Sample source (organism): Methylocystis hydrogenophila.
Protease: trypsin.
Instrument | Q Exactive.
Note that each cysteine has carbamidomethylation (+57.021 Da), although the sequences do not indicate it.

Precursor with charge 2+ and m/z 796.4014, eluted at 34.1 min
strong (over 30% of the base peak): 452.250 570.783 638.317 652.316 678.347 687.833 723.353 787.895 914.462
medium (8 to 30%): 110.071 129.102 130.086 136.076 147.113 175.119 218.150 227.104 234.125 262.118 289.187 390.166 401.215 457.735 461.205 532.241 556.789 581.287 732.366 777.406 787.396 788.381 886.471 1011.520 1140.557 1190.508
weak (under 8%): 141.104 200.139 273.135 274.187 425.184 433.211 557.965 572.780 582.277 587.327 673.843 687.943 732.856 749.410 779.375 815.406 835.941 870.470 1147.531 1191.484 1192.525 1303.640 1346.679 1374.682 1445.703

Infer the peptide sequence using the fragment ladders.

The precursor m/z of 796.4014 at charge 2+ translates to a neutral mass of 1590.788 Da.

y ions read from the C-terminal end; the starting point is water plus a proton (19.018):
y1 147.113: +128.095 = K
y2 218.150: +71.037 = A
y3 289.187: +71.037 = A
y4 452.250: +163.063 = Y
y? 815.406: +363.156 = a gap, left open
From the last y ion up to MH+: 776.39 = a gap, left open

b ladder (N-terminus first), start = proton (1.007):
b2 262.118: +261.111 = maybe F + N; order not shown
b3 425.184: +163.066 = Y
b4 581.287: +156.103 = R
b5 678.347: +97.060 = P
b6 777.406: +99.059 = V
b7 914.462: +137.056 = H
b8 1011.520: +97.058 = P
b9 1140.557: +129.037 = E
b10 1303.640: +163.083 = Y
b11 1374.682: +71.042 = A
b12 1445.703: +71.021 = A
Last b ion to MH+ minus water: 128.08 = K

From these steps alone: <261.111>YRPVHPEYAAK.

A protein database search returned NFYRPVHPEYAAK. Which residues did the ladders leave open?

NF accounts for the 261.111 gap (calc. 261.111).
Peptide mass: 1590.794 Da (calculated).

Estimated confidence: 99%
Fragment ions:
  110.071 immonium H
  129.102 y1-H2O
  130.086 y1-NH3
  136.076 immonium Y
  147.113 y1
  200.139 y2-H2O
  218.150 y2
  227.104 int. PE
  234.125 a2
  262.118 b2
  289.187 y3
  390.166 int. PEY
  425.184 b3
  452.250 y4
  457.735 b7²⁺
  461.205 int. PEYA
  532.241 int. PEYAA
  570.783 b9²⁺
  581.287 b4
  652.316 b10²⁺
  678.347 b5
  687.833 b11²⁺
  723.353 b12²⁺
  749.410 a6
  777.406 b6
  787.396 precursor-H2O²⁺
  787.895 precursor-NH3²⁺
  815.406 y7
  886.471 a7
  914.462 b7
  1011.520 b8
  1140.557 b9
  1303.640 b10
  1374.682 b11
  1445.703 b12